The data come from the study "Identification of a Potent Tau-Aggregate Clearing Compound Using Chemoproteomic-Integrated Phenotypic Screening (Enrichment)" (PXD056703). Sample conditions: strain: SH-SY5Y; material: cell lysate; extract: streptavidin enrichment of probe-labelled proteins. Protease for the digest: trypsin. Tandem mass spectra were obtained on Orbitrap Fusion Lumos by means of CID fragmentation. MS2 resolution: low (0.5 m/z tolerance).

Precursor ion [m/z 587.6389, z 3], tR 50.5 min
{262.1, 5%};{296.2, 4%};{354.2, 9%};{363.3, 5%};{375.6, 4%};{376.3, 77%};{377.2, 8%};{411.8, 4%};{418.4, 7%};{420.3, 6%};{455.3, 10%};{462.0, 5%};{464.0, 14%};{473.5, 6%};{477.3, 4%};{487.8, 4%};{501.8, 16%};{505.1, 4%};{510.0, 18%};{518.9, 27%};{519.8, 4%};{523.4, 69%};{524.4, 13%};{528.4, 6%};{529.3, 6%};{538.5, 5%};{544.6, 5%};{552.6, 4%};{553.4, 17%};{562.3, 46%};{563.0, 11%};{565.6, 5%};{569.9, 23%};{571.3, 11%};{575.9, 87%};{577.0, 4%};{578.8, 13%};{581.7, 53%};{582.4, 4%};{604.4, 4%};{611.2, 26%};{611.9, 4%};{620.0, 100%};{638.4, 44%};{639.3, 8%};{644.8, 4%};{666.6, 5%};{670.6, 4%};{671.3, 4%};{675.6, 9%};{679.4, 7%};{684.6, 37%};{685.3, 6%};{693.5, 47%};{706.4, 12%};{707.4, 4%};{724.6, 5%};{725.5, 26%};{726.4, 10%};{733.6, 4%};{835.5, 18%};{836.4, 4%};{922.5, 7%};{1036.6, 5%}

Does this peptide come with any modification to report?
Affirmative: a TMT 6/10/11-plex tag on K14.

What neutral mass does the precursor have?
Computed: 1759.895 Da. Method: (m/z − 1.00728) × 3.

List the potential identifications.
TGHPTVLESNSDFK[TMT6plex], very strong

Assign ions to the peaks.
b3 at 296.2 | y4++ at 363.3 | y1 at 376.3 | y1 M+1 at 377.2 | b8++ at 418.4 | y5++ at 420.3 | b9++ at 462.0 | y6++ at 464.0 | b10-H2O++ at 510.0 | b10++ at 518.9 | y2 at 523.4 | y2 M+1 at 524.4 | y7++ at 528.4 | b11-H2O++ at 553.4 | b11++ at 562.3 | y8-H2O++ at 575.9 | parent-H2O+++ at 581.7 | b12++ at 620.0 | y3 at 638.4 | y3 M+1 at 639.3 | y10++ or b13-H2O++ at 684.6 | b13++ at 693.5 | b7 at 706.4 | y4 at 725.5 | y4 M+1 at 726.4 | y11++ at 733.6 | b8 at 835.5 | b8 M+1 at 836.4 | b9 at 922.5 | b10 at 1036.6